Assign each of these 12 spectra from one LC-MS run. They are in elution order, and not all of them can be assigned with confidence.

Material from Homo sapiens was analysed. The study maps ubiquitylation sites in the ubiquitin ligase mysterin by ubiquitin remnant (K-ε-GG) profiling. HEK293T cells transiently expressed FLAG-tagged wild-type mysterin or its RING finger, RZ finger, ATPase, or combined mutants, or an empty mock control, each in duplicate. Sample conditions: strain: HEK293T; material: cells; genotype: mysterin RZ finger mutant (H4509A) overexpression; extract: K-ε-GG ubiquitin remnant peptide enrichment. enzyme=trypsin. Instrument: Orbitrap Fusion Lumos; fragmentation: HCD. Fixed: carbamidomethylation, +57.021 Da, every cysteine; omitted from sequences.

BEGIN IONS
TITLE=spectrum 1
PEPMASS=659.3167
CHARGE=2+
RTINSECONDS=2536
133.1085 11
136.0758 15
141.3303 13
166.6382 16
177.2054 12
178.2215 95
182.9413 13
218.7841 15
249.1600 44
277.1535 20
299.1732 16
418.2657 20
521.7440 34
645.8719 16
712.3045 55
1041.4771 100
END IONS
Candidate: YISK[+114.0429]YEMNR
Probability correct: 90%
Order taken from the database: Y1-I2, S3-K4, Y5-R9
Labelled peaks: {"y5": 712.3045, "y7": 1041.4771, "b2": 277.1535, "a2": 249.1600, "imm Y": 136.0758}

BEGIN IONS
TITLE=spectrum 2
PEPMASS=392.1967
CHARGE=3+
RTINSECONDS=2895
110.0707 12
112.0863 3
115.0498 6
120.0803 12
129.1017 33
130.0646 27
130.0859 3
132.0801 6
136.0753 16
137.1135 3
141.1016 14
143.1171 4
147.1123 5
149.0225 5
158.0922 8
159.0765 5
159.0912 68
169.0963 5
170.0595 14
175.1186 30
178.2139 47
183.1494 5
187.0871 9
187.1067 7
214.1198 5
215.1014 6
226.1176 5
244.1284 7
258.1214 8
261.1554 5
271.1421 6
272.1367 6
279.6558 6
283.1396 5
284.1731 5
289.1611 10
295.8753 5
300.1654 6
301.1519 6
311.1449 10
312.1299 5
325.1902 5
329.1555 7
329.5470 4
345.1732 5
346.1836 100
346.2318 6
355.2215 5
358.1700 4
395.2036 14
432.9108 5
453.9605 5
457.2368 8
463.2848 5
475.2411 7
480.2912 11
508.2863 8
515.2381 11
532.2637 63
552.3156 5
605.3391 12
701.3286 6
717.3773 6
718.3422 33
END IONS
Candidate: VDK[+114.0429]WWGNR
Probability correct: 99%
Order taken from the database: V1-D2
Labelled peaks: {"y1": 175.1186, "y2": 289.1611, "y3": 346.1836, "y4": 532.2637, "y5": 718.3422, "b2": 215.1014, "b3": 457.2368, "y1-NH3": 158.0922, "y2-NH3": 272.1367, "y3-NH3": 329.1555, "y4-NH3": 515.2381, "y4-NH3++": 258.1214, "a2": 187.1067, "DK[+114.0429] internal": 358.1700, "imm R-NH3": 112.0863, "imm W": 159.0912}

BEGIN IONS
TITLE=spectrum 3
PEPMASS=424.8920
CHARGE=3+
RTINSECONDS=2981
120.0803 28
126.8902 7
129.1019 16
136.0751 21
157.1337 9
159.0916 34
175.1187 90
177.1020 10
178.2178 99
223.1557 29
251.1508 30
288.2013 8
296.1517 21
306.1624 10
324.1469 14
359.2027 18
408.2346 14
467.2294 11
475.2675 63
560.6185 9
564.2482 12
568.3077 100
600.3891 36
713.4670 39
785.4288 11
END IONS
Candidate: HWFSSLRPSR
Probability correct: 90%
Order taken from the database: F3-R7, P8-S9
Labelled peaks: {"y1": 175.1187, "y3": 359.2027, "y8++": 475.2675, "y9++": 568.3077, "b2": 324.1469, "y7-NH3": 785.4288, "a2": 296.1517, "imm F": 120.0803, "imm W": 159.0916}

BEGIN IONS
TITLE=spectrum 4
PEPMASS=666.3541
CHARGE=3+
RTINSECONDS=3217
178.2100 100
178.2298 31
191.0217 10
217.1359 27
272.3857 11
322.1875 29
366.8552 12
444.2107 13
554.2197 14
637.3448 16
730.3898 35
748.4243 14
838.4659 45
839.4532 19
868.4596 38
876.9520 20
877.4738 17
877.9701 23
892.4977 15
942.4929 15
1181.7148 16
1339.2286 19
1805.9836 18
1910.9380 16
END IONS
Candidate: IMQEEGQPLKLPDTK[+114.0429]R
Probability correct: 90%
Order taken from the database: Q3-E4, E5-Q7, P8-L11, P12-R16
Labelled peaks: {"y5": 730.3898, "y9": 1181.7148, "y12++": 748.4243, "y14++": 876.9520, "y15++": 942.4929, "y14-NH3++": 868.4596, "a2": 217.1359}

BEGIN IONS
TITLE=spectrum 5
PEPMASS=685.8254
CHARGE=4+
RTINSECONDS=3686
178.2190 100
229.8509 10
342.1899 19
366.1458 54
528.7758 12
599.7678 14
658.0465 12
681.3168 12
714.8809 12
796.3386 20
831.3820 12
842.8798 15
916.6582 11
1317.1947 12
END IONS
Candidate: KLTALDYHNPAGFNCK[+114.0429]DETEFR
Probability correct: 45%
Competing matches: K[+114.0429]LTALDYHNPAGFNCKDETEFR - 15%
The fragments leave the site open.
Labelled peaks (best match): {"y5": 681.3168, "y6": 796.3386, "y8++": 599.7678, "y13++": 842.8798, "b9++": 528.7758, "b13++": 714.8809}

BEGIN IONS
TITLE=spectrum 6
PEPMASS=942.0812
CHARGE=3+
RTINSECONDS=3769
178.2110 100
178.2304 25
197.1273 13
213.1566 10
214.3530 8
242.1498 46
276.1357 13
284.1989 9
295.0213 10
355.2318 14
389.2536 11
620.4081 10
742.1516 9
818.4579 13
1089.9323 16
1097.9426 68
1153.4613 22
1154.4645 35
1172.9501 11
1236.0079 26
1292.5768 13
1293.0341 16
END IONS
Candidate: AAVLFQPCGHMCACENCANLMK[+114.0429]K
Probability correct: 55%
Labelled peaks: {"y2": 389.2536, "y6": 818.4579, "y17++": 1097.9426, "b3": 242.1498, "b4": 355.2318, "y18-NH3++": 1153.4613, "AVL internal": 284.1989}

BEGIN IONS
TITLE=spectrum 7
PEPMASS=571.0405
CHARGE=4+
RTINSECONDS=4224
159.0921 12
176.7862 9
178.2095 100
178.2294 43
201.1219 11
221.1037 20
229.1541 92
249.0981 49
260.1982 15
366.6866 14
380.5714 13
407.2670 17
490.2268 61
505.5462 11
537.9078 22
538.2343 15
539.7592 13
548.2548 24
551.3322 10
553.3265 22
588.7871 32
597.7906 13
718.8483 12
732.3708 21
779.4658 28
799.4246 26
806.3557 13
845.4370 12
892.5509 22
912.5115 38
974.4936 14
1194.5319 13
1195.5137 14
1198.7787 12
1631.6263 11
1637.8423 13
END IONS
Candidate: MLHNHFDLSVIELK[+114.0429]AEDR
Probability correct: 90%
Order taken from the database: M1-S9, A15-R18
Labelled peaks: {"y4": 490.2268, "y5": 732.3708, "y5++": 366.6866, "y6": 845.4370, "y7": 974.4936, "b9++": 548.2548, "b10++": 597.7906, "b12++": 718.8483, "b10-H2O++": 588.7871}

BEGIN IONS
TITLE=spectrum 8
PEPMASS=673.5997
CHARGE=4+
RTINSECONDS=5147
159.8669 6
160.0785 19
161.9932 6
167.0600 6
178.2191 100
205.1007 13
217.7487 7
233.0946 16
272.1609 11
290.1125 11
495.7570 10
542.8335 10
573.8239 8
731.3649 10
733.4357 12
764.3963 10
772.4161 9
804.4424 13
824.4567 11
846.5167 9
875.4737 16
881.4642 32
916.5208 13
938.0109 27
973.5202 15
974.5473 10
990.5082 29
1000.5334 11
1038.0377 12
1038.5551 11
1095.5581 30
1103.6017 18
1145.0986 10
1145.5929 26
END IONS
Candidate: MTGLVDEAIDTK[+114.0429]SLLDASEEAIKK
Probability correct: 99%
Order taken from the database: M1-T2, D10-L14, S18-K24
Labelled peaks: {"y7": 804.4424, "y8": 875.4737, "y9": 990.5082, "y9++": 495.7570, "y10": 1103.6017, "y15++": 881.4642, "y16++": 938.0109, "y17++": 973.5202, "y18++": 1038.0377, "y19++": 1095.5581, "y20++": 1145.0986, "b2": 233.0946, "b3": 290.1125, "a2": 205.1007, "TGL internal": 272.1609, "y20++ isotope": 1145.5929}

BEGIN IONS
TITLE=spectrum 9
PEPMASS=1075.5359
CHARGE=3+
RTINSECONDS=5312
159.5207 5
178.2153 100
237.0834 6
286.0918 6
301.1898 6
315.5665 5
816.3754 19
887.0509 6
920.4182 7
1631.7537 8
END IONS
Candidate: ITVTPSSK[+114.0429]ELLFYPPSMEAVVSGESCPGK
Probability correct: 60%
Labelled peaks: {"y3": 301.1898, "y9": 920.4182, "y16": 1631.7537, "y16++": 816.3754}

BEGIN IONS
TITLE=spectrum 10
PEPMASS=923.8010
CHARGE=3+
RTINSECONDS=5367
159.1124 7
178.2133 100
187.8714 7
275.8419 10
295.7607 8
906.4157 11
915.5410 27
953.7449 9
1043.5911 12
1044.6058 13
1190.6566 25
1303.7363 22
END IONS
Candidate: SVDETTQAMAFDGIIFQGQSLK[+114.0429]IR
Probability correct: 60%
Labelled peaks: {"y7": 915.5410, "y8": 1043.5911, "y9": 1190.6566, "y10": 1303.7363, "a2": 159.1124}

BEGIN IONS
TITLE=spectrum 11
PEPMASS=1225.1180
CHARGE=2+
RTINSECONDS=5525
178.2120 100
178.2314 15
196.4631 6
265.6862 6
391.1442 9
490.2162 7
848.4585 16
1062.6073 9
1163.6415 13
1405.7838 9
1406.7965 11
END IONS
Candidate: VCMVYDLYK[+114.0429]TLTPISAAYAR
Probability correct: 90%
Order taken from the database: V1-M3, Y5-Y8, L11-T12, P13-R20
Labelled peaks: {"y8": 848.4585, "y10": 1062.6073, "y11": 1163.6415, "y12": 1405.7838, "b3": 391.1442, "b4": 490.2162, "y12 isotope": 1406.7965}

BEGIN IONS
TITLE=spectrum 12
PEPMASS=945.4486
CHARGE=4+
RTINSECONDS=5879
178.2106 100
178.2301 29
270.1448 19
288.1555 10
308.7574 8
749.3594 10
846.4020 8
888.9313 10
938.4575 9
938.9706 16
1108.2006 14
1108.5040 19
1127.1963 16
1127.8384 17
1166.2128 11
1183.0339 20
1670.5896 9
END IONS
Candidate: STVIGPGELWM[+15.9949]QVDDCVVAQNM[+15.9949]HELFLEK[+114.0429]MR
Probability correct: 30%
Competing matches: STVIGPGELWM[+15.9949]QVDDCVVAQNMHELFLEK[+114.0429]M[+15.9949]R - 30%
The fragments leave the site open.
Labelled peaks (best match): {"y13++": 888.9313, "y14++": 938.4575, "y18++": 1183.0339, "b3": 288.1555, "b3-H2O": 270.1448}